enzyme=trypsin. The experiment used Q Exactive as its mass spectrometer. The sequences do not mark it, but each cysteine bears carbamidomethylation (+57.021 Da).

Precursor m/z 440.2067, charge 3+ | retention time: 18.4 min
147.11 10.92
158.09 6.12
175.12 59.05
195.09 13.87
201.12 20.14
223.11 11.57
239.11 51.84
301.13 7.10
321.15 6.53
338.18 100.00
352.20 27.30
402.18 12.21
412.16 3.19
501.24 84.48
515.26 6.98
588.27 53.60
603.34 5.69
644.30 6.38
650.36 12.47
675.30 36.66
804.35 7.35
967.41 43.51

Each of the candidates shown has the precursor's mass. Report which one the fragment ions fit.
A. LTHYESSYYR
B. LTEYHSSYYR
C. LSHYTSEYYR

The answer is LTHYESSYYR, option A. Matched b and y ions per candidate: 10 for A, 6 for B and 4 for C.

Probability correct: 99%
Explained peaks:
- y1-NH3, 158.09
- y1, 175.12
- int. TH, 239.11
- int. HY, 301.13
- y2-NH3, 321.15
- y2, 338.18
- b3, 352.20
- int. THY, 402.18
- y3, 501.24
- b4, 515.26
- y4, 588.27
- b5, 644.30
- y5, 675.30
- y6, 804.35
- y7, 967.41